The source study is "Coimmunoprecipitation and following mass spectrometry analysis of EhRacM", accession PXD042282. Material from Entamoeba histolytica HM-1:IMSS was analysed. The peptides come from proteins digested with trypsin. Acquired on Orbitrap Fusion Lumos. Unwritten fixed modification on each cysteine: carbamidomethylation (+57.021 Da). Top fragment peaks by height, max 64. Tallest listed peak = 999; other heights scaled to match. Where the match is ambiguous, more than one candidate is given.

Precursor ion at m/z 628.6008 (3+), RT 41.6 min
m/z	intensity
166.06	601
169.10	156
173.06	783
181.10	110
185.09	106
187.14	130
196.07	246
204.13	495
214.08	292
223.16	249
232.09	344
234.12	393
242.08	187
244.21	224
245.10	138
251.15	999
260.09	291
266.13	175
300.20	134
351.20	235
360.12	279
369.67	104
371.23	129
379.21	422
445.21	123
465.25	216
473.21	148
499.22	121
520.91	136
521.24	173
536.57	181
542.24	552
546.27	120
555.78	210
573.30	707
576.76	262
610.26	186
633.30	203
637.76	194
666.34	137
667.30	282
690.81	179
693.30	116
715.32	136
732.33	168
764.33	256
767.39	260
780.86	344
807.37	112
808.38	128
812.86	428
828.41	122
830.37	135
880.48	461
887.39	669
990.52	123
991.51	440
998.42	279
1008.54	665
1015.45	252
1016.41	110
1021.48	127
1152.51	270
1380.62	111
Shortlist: {"DGSPM(+15.99)DIHQGYSDNFGK": "99%"}
Calculated mass: 1882.7792 Da
Mass error: +0.7 ppm
Intensity explained: 47%
Backbone bonds with an ion: 13 of 16
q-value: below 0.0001
Species: Entamoeba histolytica
Order not shown by the fragments: D1-G2, S12-D13, G16-K17
Explained peaks: 173.06 b2, 204.13 y2, 232.09 a3, 242.08 b3-18, 260.09 b3, 351.20 y3, 360.12 int(PM(+15.99)D), 379.21 int(IHQ), 465.25 y4, 473.21 int(PM(+15.99)DI), 499.22 y9-18^2, 542.24 y14^3, 576.76 y10^2, 610.26 int(PM(+15.99)DIH), 633.30 y11^2, 667.30 y6, 690.81 y12^2, 732.33 y13-64^2, 764.33 y13^2, 780.86 y14-64^2, 812.86 y14^2, 830.37 y7, 887.39 y8, 998.42 y9-17, 1015.45 y9, 1152.51 y10, 1380.62 y12